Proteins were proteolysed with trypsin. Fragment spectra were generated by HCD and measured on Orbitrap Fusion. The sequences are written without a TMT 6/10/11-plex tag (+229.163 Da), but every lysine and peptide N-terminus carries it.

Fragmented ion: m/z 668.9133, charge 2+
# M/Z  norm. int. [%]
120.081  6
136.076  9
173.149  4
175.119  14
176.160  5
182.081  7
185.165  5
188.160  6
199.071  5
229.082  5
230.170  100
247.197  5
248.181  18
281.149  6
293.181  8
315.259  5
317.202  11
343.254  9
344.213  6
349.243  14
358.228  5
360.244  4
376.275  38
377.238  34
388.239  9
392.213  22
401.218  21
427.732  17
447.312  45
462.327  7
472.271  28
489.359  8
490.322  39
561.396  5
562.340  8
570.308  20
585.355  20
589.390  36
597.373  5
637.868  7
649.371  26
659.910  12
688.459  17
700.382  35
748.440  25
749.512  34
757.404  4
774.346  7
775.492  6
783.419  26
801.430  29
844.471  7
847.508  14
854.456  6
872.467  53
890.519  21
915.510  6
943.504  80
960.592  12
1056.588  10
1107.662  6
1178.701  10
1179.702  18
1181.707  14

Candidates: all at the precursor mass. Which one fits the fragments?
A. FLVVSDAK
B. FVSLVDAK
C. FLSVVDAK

A, i.e. FLVVSDAK. Matching the b and y ions to the spectrum gives 13 for A, 7 for B and 9 for C.

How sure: 0.99
Interpreted peaks: 230.170 is whole tag; 447.312 is y2; 490.322 is b2; 376.275 is y1; 589.390 is b3; 377.238 is b1; 649.371 is y4; 748.440 is y5; 890.519 is b6; 688.459 is b4; 349.243 is a1; 847.508 is y6; 659.910 is parent-H2O²⁺; 960.592 is y7; 562.340 is y3; 462.327 is a2; 120.081 is F immonium; 775.492 is b5; 561.396 is a3